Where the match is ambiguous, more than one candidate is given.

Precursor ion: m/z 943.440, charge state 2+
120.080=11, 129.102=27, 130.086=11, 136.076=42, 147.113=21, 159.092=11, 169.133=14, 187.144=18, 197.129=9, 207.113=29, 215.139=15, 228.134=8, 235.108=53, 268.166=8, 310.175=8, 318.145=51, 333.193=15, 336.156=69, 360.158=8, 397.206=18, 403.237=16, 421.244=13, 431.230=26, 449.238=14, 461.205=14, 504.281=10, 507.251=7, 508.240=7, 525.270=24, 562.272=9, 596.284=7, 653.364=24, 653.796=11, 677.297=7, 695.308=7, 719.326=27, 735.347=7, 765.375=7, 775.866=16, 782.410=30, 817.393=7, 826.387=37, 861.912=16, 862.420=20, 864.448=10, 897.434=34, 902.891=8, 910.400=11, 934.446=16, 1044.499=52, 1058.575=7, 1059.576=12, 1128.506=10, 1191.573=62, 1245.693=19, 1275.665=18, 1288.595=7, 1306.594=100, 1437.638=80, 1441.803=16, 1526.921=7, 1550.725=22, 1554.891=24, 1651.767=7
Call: YATLMDFFDEKQSYK (prob. 99%)
Modified residues: none
Chemical formula: C87H124N18O27S
Cleavages seen: 14 of 14
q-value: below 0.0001
Fragment matches:
120.080=11 imm(F), 129.102=27 y(1)-H2O, 130.086=11 y(1)-NH3, 136.076=42 imm(Y), 147.113=21 y(1), 159.092=11 ?, 169.133=14 ?, 187.144=18 int TL-CO, 197.129=9 int TL-H2O, 207.113=29 a(2), 215.139=15 int TL, 228.134=8 ?, 235.108=53 b(2), 268.166=8 ?, 310.175=8 y(2), 318.145=51 b(3)-H2O, 333.193=15 ?, 336.156=69 b(3), 360.158=8 int LMD, 397.206=18 y(3), 403.237=16 ?, 421.244=13 a(4), 431.230=26 b(4)-H2O, 449.238=14 b(4), 461.205=14 int TLMD, 504.281=10 ?, 507.251=7 y(4)-H2O, 508.240=7 y(4)-NH3, 525.270=24 y(4), 562.272=9 b(5)-H2O, 596.284=7 y(9)++, 653.364=24 y(5), 653.796=11 y(10)++, 677.297=7 b(6)-H2O, 695.308=7 b(6), 719.326=27 y(11)++, 735.347=7 ?, 765.375=7 y(6)-NH3, 775.866=16 y(12)++, 782.410=30 y(6), 817.393=7 y(13)-H2O++, 826.387=37 y(13)++, 861.912=16 y(14)++, 862.420=20 y(14)++ iso1, 864.448=10 ?, 897.434=34 y(7), 902.891=8 ?, 910.400=11 ?, 934.446=16 precursor-H2O++, 1044.499=52 y(8), 1058.575=7 ?, 1059.576=12 ?, 1128.506=10 ?, 1191.573=62 y(9), 1245.693=19 ?, 1275.665=18 ?, 1288.595=7 y(10)-H2O, 1306.594=100 y(10), 1437.638=80 y(11), 1441.803=16 ?, 1526.921=7 ?, 1550.725=22 y(12), 1554.891=24 ?, 1651.767=7 y(13)

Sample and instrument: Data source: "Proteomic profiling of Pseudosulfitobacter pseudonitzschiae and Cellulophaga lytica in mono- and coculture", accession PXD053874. Species listed for the study: Cellulophaga lytica and Pseudosulfitobacter pseudonitzschiae. Experimental condition: material: cells from agar colonies; medium: RMAR agar (1.2% agar). Digestion was done with trypsin. Fragment spectra were generated by HCD and measured on Orbitrap Exploris 480.